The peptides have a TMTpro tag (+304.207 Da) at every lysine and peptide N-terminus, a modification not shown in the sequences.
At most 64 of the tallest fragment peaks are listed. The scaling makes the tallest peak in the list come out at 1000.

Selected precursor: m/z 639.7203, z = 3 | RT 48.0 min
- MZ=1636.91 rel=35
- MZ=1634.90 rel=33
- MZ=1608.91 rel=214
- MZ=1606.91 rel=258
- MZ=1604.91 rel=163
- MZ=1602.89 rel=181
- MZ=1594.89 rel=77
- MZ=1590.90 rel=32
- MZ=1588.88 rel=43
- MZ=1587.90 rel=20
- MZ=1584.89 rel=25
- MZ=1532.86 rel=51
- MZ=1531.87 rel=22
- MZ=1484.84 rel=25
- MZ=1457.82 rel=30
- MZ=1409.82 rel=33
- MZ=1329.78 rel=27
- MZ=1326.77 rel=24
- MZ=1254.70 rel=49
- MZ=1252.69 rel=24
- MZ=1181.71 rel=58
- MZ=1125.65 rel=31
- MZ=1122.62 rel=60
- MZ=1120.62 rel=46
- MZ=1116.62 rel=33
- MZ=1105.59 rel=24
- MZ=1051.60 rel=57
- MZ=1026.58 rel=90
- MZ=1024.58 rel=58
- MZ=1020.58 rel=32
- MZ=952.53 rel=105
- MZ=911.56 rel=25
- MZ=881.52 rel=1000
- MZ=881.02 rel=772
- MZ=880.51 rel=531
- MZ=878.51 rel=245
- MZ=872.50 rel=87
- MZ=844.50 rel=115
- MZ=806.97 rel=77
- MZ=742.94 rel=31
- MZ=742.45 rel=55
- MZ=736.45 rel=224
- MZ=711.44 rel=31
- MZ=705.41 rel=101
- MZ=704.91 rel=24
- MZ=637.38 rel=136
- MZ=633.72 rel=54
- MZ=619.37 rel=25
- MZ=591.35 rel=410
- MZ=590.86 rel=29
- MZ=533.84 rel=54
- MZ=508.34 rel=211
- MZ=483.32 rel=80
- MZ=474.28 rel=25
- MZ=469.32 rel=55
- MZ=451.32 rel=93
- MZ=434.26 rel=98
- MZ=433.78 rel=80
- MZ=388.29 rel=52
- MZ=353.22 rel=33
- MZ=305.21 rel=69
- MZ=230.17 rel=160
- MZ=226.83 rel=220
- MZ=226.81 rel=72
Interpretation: Q[Deamidated]KVTDVEGK (confidence 99%)
Modified residues: deamidation on Q1; Chemical formula: C66[13C]21H148N14[15N]6O26; Monoisotopic mass: 1916.1400 Da; Precursor error: -0.5 ppm; Bonds covered: 8 of 8; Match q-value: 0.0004; Measured neutral mass: 1916.139 Da; Residues the ladder does not order: none
Fragment assignments:
- MZ=1636.91 rel=35 ann=unknown
- MZ=1634.90 rel=33 ann=unknown
- MZ=1608.91 rel=214 ann=unknown
- MZ=1606.91 rel=258 ann=unknown
- MZ=1604.91 rel=163 ann=unknown
- MZ=1602.89 rel=181 ann=unknown
- MZ=1594.89 rel=77 ann=unknown
- MZ=1590.90 rel=32 ann=unknown
- MZ=1588.88 rel=43 ann=unknown
- MZ=1587.90 rel=20 ann=unknown
- MZ=1584.89 rel=25 ann=unknown
- MZ=1532.86 rel=51 ann=unknown
- MZ=1531.87 rel=22 ann=unknown
- MZ=1484.84 rel=25 ann=unknown
- MZ=1457.82 rel=30 ann=unknown
- MZ=1409.82 rel=33 ann=b7
- MZ=1329.78 rel=27 ann=unknown
- MZ=1326.77 rel=24 ann=unknown
- MZ=1254.70 rel=49 ann=unknown
- MZ=1252.69 rel=24 ann=unknown
- MZ=1181.71 rel=58 ann=b5
- MZ=1125.65 rel=31 ann=unknown
- MZ=1122.62 rel=60 ann=unknown
- MZ=1120.62 rel=46 ann=unknown
- MZ=1116.62 rel=33 ann=unknown
- MZ=1105.59 rel=24 ann=unknown
- MZ=1051.60 rel=57 ann=y7
- MZ=1026.58 rel=90 ann=unknown
- MZ=1024.58 rel=58 ann=unknown
- MZ=1020.58 rel=32 ann=unknown
- MZ=952.53 rel=105 ann=y6
- MZ=911.56 rel=25 ann=unknown
- MZ=881.52 rel=1000 ann=unknown
- MZ=881.02 rel=772 ann=unknown
- MZ=880.51 rel=531 ann=unknown
- MZ=878.51 rel=245 ann=unknown
- MZ=872.50 rel=87 ann=unknown
- MZ=844.50 rel=115 ann=unknown
- MZ=806.97 rel=77 ann=unknown
- MZ=742.94 rel=31 ann=unknown
- MZ=742.45 rel=55 ann=y8²⁺
- MZ=736.45 rel=224 ann=y4
- MZ=711.44 rel=31 ann=unknown
- MZ=705.41 rel=101 ann=b7²⁺
- MZ=704.91 rel=24 ann=unknown
- MZ=637.38 rel=136 ann=y3
- MZ=633.72 rel=54 ann=prec-H2O³⁺
- MZ=619.37 rel=25 ann=y3-H2O
- MZ=591.35 rel=410 ann=b5²⁺
- MZ=590.86 rel=29 ann=unknown
- MZ=533.84 rel=54 ann=b4²⁺
- MZ=508.34 rel=211 ann=y2
- MZ=483.32 rel=80 ann=b3²⁺
- MZ=474.28 rel=25 ann=unknown
- MZ=469.32 rel=55 ann=unknown
- MZ=451.32 rel=93 ann=y1
- MZ=434.26 rel=98 ann=b1
- MZ=433.78 rel=80 ann=b2²⁺
- MZ=388.29 rel=52 ann=unknown
- MZ=353.22 rel=33 ann=unknown
- MZ=305.21 rel=69 ann=intact tag
- MZ=230.17 rel=160 ann=unknown
- MZ=226.83 rel=220 ann=unknown
- MZ=226.81 rel=72 ann=unknown

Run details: The protease here was trypsin. The spectra were recorded on Orbitrap Fusion Lumos.